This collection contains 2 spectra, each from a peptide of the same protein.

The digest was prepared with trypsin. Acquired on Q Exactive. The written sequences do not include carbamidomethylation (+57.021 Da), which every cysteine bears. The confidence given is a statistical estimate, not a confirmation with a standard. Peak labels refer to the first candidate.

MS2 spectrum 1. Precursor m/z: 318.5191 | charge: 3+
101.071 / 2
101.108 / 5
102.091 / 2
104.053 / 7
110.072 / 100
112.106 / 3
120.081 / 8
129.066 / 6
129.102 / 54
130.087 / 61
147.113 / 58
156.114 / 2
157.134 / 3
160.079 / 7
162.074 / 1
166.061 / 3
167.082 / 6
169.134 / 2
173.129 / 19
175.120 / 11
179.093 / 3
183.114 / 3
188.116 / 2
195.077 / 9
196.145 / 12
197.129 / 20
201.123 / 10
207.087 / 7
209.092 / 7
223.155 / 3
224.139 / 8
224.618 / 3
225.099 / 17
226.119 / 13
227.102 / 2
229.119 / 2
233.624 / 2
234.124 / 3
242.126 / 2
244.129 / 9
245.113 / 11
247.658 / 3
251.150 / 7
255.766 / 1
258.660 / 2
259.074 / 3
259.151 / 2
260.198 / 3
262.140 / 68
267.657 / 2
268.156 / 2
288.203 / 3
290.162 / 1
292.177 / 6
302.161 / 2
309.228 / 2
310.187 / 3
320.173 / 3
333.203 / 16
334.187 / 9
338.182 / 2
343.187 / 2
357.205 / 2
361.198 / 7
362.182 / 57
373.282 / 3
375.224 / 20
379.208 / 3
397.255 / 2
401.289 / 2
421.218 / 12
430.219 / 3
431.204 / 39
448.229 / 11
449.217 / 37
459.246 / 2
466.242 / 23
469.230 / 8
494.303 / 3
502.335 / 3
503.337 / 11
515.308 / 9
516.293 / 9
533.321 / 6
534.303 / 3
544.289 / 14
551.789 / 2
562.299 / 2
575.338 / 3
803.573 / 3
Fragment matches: 147.113 = y1; 262.140 = y2; 375.224 = y3; 188.116 = y3 2+; 575.338 = y5; 379.208 = b3; 466.242 = b4; 233.624 = b4 2+; 129.102 = y1-H2O; 130.087 = y1-NH3; 244.129 = y2-H2O; 245.113 = y2-NH3; 224.139 = b2-H2O; 361.198 = b3-H2O; 362.182 = b3-NH3; 448.229 = b4-H2O; 449.217 = b4-NH3; 224.618 = b4-H2O 2+; 562.299 = b5-NH3; 101.071 = a1; 173.129 = internal SI-CO; 183.114 = internal SI-H2O; 201.123 = internal SI; 207.087 = internal HS-H2O; 223.155 = internal IH-CO; 225.099 = internal HS; 229.119 = internal LD; 251.150 = internal IH; 320.173 = internal IHS-H2O; 338.182 = internal IHS; 101.108 = immonium K; 110.072 = immonium H
Proposed sequence: QIHSILDK
Certainty: 99%

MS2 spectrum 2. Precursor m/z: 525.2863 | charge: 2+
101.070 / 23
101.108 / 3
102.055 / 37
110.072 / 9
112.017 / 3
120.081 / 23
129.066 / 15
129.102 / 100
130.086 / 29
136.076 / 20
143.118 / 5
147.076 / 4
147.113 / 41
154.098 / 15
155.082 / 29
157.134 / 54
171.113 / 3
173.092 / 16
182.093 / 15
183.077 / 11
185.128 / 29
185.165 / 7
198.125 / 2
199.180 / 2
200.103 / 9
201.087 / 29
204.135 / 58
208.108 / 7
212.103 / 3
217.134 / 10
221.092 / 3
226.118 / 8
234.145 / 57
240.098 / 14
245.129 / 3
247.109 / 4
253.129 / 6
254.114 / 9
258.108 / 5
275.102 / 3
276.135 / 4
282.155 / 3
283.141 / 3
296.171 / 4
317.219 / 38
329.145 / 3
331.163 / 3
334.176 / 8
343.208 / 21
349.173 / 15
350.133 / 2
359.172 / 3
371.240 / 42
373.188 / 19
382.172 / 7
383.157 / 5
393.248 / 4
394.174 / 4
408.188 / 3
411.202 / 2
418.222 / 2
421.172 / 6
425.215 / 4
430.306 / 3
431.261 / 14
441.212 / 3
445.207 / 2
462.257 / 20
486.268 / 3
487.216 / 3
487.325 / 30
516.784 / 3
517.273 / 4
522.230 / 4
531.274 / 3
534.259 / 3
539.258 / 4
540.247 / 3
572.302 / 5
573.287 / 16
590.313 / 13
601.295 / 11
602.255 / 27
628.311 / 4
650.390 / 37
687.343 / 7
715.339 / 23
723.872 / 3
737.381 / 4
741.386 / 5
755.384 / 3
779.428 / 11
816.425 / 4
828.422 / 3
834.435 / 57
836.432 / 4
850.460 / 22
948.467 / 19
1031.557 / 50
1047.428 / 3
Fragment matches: 147.113 = y1; 204.135 = y2; 317.219 = y3; 430.306 = y4; 487.325 = y5; 650.390 = y6; 779.428 = y7; 850.460 = y8; 200.103 = b2; 129.102 = y1-H2O; 130.086 = y1-NH3; 182.093 = b2-H2O; 183.077 = b2-NH3; 253.129 = b3-H2O; 254.114 = b3-NH3; 382.172 = b4-H2O; 383.157 = b4-NH3; 602.255 = b6-H2O; 715.339 = b7-H2O; 828.422 = b8-H2O; 101.070 = a1; 334.176 = internal YGL; 350.133 = internal EYG; 421.172 = internal AEYG; 101.108 = immonium K; 102.055 = immonium E; 136.076 = immonium Y
Proposed sequence: QAAEYGLLGK
Certainty: 99%
Likely co-fragmented peptide: LAEQGKNPFQLDSK [z=3] - 185.128 = b2; 234.145 = y2; 349.173 = y3; 462.257 = y4; 590.313 = y5; 737.381 = y6; 741.386 = b7; 834.435 = y7

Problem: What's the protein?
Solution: NADH dehydrogenase (Quinone) (TPE_0918, S6A890, Treponema pedis).

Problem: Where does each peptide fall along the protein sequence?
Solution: QAAEYGLLGK (243-252), QIHSILDK (457-464).

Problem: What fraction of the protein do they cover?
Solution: 18 of 586 residues covered (3%).